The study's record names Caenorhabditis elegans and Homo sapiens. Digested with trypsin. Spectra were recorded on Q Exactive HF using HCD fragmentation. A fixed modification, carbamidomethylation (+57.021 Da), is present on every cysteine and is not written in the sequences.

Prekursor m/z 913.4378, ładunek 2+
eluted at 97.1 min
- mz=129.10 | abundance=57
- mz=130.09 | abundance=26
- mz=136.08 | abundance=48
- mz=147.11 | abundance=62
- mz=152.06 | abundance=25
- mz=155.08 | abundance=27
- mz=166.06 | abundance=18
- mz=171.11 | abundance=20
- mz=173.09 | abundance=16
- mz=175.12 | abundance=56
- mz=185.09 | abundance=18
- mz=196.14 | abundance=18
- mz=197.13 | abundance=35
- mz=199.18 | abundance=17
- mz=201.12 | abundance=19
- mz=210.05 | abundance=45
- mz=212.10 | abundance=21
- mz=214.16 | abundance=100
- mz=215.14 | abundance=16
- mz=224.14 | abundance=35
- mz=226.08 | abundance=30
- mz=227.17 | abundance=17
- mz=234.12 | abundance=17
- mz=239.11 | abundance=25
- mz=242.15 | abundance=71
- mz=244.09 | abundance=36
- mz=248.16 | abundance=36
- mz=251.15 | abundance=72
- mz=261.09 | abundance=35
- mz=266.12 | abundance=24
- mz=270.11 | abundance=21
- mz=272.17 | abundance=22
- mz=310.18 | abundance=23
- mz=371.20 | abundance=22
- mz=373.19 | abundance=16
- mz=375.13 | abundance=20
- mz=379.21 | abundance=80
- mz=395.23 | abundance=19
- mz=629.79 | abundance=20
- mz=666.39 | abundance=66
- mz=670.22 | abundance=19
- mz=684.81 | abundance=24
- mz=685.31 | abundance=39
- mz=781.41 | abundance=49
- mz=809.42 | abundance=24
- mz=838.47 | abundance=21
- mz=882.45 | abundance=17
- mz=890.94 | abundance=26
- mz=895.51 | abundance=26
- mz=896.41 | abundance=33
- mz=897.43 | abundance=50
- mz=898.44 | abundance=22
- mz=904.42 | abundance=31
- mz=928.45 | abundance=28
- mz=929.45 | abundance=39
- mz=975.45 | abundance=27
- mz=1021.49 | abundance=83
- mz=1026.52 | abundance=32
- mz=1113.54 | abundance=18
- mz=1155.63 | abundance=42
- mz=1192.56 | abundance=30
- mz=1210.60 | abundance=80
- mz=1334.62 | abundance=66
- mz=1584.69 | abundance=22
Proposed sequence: QIMENPSGSTN(deam)GLTFTK [99%]
Theoretical neutral mass: 1824.8564 Da; Precursor error: +2.6 ppm; Cleavages seen: 11 of 16; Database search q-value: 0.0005; Order not fixed by the main ion series: Q1-I2, E4-N5, G8-S9, G12-T14
Annotated peaks:
y1-H2O	129.10
y1-NH3	130.09
y1	147.11
a2	214.16
b2-H2O	224.14
b2	242.15
y2	248.16
b3	373.19
int MEN	375.13
y3	395.23
y6	666.39
y7	781.41
y8	882.45
prec-H2O++	904.42
y10	1026.52
y11	1113.54
y12-H2O	1192.56
y12	1210.60
y15	1584.69